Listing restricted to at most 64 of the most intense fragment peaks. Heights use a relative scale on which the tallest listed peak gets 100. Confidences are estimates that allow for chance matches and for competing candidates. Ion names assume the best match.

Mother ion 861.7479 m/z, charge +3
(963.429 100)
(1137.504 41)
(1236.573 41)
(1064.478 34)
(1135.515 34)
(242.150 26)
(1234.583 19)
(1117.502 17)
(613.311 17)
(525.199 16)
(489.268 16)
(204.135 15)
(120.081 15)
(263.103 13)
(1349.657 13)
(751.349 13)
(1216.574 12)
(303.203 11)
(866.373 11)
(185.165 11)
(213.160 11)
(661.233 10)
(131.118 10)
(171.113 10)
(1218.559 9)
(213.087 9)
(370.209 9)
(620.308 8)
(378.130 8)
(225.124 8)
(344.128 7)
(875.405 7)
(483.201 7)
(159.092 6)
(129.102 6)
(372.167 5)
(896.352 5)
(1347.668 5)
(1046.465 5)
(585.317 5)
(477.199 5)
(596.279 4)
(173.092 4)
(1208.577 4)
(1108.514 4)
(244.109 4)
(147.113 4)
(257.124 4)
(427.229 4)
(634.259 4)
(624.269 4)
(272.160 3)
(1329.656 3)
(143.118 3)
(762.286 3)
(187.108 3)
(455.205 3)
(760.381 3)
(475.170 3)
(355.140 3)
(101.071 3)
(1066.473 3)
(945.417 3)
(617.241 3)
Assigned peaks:
147.113	y1 +K
204.135	y2 +G
303.203	y3 +V
489.268	y5 +GE
620.308	y6 +M
751.349	y7 +M
866.373	y8 +D
963.429	y9 +P
1064.478	y10 +T
1135.515	y11 +A
1234.583	y12 +V
1347.668	y13 +I
242.150	b2 +IQ
370.209	b3 +Q
427.229	b4 +G
613.311	b5 +W
760.381	b6 +F
875.405	b7 +D
1137.504	b9 +FD
1236.573	b10 +V
1349.657	b11 +I
129.102	y1-H2O
187.108	y2-NH3
945.417	y9-H2O
1046.465	y10-H2O
1117.502	y11-H2O
1216.574	y12-H2O
1329.656	y13-H2O
225.124	b2-NH3
596.279	b5-NH3
1218.559	b10-H2O
585.317	a5
1208.577	a10
143.118	int VA-CO
171.113	int VA
173.092	int AT
185.165	int VI-CO
213.087	int PD
213.160	int VI
244.109	int GW
257.124	int QQ
263.103	int FD
272.160	int VAT
344.128	int PDM
372.167	int QGW
378.130	int DFD
475.170	int PDMM
477.199	int DFDV
525.199	int FDFD
661.233	int PDMMGE
101.071	Q immonium
120.081	F immonium
159.092	W immonium
Assignment: IQQGWFDFDVIVATPDMMGEVGK
Posterior probability: 99%
Elemental formula: C117H175N27O35S2
Calculated mass: 2582.2185 Da
Mass error: +1.3 ppm
Matched intensity: 93%
Bonds covered: 19 of 22
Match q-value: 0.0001
From protein: Large ribosomal subunit protein uL1 (rplA, Q06797)

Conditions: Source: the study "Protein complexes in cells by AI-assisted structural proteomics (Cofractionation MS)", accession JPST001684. Sampled organism(s): Bacillus subtilis subsp. subtilis str. 168. Conditions of this sample: strain: 168. The proteins had been digested by trypsin. Note that the instrument was Q Exactive.